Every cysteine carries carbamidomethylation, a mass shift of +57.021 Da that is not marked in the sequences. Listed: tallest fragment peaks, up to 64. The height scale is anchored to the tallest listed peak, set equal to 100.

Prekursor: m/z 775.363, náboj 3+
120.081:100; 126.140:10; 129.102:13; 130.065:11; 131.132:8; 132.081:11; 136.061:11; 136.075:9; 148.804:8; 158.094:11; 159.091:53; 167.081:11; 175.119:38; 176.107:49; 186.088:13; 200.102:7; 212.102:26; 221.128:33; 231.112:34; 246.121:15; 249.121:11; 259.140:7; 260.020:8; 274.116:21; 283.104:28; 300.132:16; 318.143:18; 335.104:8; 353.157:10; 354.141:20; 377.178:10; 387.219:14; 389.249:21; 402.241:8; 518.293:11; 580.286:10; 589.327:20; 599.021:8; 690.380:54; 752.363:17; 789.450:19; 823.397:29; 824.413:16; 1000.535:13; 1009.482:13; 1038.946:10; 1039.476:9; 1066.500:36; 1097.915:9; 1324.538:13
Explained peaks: 120.081 is immonium F, 158.094 is y1-NH3, 159.091 is immonium W, 175.119 is y1, 212.102 is internal-NP, 221.128 is a2, 231.112 is b2-H2O, 246.121 is internal-SW-CO, 249.121 is b2, 259.140 is y2-NH3, 274.116 is internal-SW, 318.143 is b3-H2O, 389.249 is y3, 518.293 is y4, 589.327 is y5, 690.380 is y6, 789.450 is y7, 1000.535 is y9, 1324.538 is b12
Proposed peptide: FTSWMGGDRDGNPNVTAEITR, highly likely, 90%
Mods: none | Chemical formula: C98H150N30O34S | Share of listed intensity explained: 54% | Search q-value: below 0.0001 | Protein: Phosphoenolpyruvate carboxylase (ppc, B4F183) | Protein positions: 244-264

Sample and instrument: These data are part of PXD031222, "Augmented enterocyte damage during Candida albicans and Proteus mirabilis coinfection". Organisms in this study: Candida albicans and Proteus mirabilis HI4320. Recorded for this sample: strain: HI4320; medium: KBM cell culture medium; treatment: none (unconditioned medium); time: 5 h. The protease here was trypsin. Instrument for these spectra: Q Exactive HF.